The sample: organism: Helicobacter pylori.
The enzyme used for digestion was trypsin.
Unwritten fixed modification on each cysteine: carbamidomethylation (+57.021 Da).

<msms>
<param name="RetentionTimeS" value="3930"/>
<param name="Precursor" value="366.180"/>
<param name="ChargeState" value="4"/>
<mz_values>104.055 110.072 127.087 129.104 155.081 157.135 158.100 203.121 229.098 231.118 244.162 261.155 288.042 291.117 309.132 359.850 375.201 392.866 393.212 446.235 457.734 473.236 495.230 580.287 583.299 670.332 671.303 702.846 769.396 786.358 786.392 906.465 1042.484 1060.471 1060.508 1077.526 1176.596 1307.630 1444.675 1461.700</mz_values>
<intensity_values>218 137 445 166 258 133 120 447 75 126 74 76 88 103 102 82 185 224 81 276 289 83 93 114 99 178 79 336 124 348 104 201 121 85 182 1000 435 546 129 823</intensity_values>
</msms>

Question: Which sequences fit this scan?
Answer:
1) GPMVGNHVSHANNK (0.99)

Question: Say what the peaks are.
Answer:
104.055 → imm. M
110.072 → imm. H
127.087 → a2
129.104 → y1-H2O
155.081 → b2
203.121 → internal-MV-CO
229.098 → internal-PM
231.118 → internal-MV
261.155 → y2
309.132 → internal-GNH
359.850 → y10+++
375.201 → y3
392.866 → y11+++
446.235 → y4
580.287 → y11-NH3++
583.299 → y5
670.332 → y6
702.846 → y13++
769.396 → y7
906.465 → y8
1060.508 → y10-NH3
1077.526 → y10
1176.596 → y11
1307.630 → y12
1461.700 → precursor

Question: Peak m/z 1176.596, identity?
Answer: m/z 1176.596 is identified as y11, representing the last 11 residues (VGNHVSHANNK), charge 1+.

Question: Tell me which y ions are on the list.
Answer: y2, y3, y4, y5, y6, y7, y8, y10, y11, y12 and y13.